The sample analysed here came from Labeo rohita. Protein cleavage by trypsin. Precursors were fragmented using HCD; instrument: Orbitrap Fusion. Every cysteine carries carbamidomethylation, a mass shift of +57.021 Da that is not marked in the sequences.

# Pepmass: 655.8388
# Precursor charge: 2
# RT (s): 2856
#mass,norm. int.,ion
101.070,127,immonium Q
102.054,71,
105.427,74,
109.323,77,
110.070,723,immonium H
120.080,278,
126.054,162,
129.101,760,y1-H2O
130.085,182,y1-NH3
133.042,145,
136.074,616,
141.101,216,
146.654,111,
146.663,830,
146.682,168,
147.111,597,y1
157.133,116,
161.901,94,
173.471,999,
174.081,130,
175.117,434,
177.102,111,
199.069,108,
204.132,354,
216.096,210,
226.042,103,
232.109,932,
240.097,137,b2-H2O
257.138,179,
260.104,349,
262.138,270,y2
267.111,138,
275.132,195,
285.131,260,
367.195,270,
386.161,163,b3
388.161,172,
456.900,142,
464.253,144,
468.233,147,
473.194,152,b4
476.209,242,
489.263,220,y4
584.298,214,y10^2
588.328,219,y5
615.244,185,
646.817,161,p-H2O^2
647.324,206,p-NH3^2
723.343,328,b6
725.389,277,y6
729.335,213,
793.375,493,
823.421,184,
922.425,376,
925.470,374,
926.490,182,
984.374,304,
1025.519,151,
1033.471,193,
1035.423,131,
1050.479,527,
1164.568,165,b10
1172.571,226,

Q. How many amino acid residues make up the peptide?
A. 11 residues long.

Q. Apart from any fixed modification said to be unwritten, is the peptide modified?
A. Yes, it bears acetylation on the N-terminus.

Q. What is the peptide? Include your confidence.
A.
- [Acetyl]-TNQSLHVNIDK (99%)

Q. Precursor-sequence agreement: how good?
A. The error is +0.3 ppm relative to the theoretical m/z of 655.8386.